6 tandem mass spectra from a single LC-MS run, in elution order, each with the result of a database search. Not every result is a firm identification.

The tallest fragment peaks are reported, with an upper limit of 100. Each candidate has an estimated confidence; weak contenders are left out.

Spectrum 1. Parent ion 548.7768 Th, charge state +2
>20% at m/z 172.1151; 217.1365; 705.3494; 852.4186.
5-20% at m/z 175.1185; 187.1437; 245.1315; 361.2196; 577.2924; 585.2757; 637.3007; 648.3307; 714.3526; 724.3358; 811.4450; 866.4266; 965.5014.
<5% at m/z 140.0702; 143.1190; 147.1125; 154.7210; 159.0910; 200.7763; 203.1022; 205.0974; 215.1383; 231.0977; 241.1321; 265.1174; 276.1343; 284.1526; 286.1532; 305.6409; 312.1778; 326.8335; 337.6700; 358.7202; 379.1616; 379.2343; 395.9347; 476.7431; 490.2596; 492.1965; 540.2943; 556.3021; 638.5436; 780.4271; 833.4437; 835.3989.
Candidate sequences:
#1 MLFEAFPNK - tentative, 40%
What each peak is: 147.1125 is y1 | 217.1365 is a2 | 245.1315 is b2 | 705.3494 is y6 | 835.3989 is y7-NH3 | 852.4186 is y7 | 965.5014 is y8

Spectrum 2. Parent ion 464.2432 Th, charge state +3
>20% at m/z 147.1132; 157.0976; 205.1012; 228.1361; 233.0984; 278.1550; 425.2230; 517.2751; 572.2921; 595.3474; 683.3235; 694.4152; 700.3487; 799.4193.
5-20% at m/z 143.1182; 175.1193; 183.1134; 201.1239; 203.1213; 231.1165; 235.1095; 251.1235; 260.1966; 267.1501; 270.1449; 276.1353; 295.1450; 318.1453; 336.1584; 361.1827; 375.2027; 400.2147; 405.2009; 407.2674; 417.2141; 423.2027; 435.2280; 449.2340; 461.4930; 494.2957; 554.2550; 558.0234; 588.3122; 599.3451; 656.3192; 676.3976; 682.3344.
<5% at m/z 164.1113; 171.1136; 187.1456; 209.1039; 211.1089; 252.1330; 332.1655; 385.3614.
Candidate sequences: no confident match
A peptide near this m/z would explain some peaks: GAVQFFMK [z=2] - 147.1132 is y1 | 228.1361 is b3 | 278.1550 is y2 | 425.2230 is y3 | 572.2921 is y4 | 700.3487 is y5 | 799.4193 is y6

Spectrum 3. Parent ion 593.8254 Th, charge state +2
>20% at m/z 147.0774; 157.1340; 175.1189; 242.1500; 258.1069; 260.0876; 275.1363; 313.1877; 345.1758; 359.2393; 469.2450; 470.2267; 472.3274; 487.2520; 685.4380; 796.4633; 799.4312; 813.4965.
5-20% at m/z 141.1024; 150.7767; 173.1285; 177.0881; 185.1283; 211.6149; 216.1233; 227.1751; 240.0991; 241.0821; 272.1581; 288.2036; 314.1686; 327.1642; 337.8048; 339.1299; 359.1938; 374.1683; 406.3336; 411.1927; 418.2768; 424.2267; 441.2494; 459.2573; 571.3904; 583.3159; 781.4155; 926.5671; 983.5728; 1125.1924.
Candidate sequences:
#1 QESGIEAIALR - leaning, 80%
What each peak is: 175.1189 is y1 | 240.0991 is b2-H2O | 241.0821 is b2-NH3 | 258.1069 is b2 | 288.2036 is y2 | 359.2393 is y3 | 472.3274 is y4

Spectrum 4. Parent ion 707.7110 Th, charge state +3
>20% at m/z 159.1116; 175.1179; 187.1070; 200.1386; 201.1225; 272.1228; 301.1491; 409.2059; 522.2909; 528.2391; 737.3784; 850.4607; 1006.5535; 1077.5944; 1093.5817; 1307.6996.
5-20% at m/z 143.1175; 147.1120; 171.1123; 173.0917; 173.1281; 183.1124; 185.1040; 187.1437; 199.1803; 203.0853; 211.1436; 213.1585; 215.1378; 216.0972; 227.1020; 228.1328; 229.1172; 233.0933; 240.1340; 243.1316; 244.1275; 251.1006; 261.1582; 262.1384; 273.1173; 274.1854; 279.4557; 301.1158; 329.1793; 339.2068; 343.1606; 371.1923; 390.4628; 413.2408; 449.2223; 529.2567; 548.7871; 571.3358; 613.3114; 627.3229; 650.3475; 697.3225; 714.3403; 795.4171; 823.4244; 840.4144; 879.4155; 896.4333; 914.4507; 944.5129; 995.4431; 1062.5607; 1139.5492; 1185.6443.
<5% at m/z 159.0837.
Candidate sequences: no peptide assigned

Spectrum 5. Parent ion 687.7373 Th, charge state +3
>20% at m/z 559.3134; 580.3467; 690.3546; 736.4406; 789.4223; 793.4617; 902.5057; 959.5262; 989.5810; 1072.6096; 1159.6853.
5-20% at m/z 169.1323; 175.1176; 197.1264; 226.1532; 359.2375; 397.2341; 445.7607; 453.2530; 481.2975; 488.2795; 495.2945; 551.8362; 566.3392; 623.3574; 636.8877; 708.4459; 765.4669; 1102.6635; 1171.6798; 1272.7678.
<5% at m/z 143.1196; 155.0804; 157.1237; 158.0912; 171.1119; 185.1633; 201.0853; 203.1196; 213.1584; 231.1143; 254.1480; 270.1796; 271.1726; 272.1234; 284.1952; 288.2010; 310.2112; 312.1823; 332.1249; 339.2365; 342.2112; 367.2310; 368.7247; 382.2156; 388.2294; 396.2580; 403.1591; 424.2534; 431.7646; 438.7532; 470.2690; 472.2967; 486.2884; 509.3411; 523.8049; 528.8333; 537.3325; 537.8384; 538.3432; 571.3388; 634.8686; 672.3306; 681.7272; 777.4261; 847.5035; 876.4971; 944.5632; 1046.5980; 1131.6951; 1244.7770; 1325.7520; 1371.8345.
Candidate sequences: unassigned

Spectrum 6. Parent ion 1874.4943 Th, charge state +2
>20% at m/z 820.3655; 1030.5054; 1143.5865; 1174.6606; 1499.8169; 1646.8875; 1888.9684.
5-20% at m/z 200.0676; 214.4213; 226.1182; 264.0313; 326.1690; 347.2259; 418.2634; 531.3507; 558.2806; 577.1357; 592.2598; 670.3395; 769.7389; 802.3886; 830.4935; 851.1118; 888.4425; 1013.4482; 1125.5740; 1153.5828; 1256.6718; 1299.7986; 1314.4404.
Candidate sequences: unknown

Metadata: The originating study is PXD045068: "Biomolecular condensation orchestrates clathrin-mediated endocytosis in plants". Sampled organism(s): Arabidopsis thaliana. Proteins were digested with trypsin. What were the spectra measured on? Q Exactive.